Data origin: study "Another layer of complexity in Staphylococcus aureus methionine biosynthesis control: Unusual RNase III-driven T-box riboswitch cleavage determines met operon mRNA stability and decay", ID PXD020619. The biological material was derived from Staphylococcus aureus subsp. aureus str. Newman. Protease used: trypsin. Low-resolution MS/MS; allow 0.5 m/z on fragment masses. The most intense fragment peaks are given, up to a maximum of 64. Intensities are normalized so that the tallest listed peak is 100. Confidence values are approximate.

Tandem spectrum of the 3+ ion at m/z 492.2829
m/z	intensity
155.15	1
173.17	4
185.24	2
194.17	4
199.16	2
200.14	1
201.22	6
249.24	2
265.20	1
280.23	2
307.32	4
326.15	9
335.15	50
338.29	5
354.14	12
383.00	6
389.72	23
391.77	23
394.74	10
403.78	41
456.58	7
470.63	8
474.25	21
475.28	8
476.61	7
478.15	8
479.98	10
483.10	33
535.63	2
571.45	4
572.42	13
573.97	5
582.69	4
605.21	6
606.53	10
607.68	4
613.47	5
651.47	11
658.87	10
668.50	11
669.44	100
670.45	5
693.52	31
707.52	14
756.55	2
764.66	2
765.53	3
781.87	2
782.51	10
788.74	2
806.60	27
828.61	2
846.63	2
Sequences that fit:
#1 GK[Label:13C(6)15N(2)]TVVTVLPSNGER[Label:13C(6)15N(4)] (strong)
Elemental formula: C50[13C]12H109N13[15N]6O21
Calculated monoisotopic mass: 1473.8270 Da
Error: -0.1 ppm
Share of listed intensity explained: 60%
Protein: Cysteine synthase (cysK, P63870)
Species: Staphylococcus aureus
Neutral mass: 1473.827 Da
Residues whose order the peaks leave open: G1-K2, T3-V7, S10-E13
Marked peaks:
155.15	1	?
173.17	4	?
185.24	2	y1
194.17	4	b2
199.16	2	?
200.14	1	?
201.22	6	?
249.24	2	?
265.20	1	?
280.23	2	?
307.32	4	?
326.15	9	?
335.15	50	y6^2
338.29	5	b7-H2O^2
354.14	12	?
383.00	6	?
389.72	23	?
391.77	23	y7^2
394.74	10	?
403.78	41	b8^2
456.58	7	?
470.63	8	?
474.25	21	?
475.28	8	?
476.61	7	?
478.15	8	?
479.98	10	?
483.10	33	y9-H2O^2
535.63	2	?
571.45	4	?
572.42	13	y5
573.97	5	?
582.69	4	?
605.21	6	?
606.53	10	?
607.68	4	?
613.47	5	?
651.47	11	y6-H2O
658.87	10	?
668.50	11	?
669.44	100	y6
670.45	5	y6 isotope
693.52	31	b7
707.52	14	?
756.55	2	?
764.66	2	?
765.53	3	?
781.87	2	?
782.51	10	y7
788.74	2	?
806.60	27	b8
828.61	2	?
846.63	2	?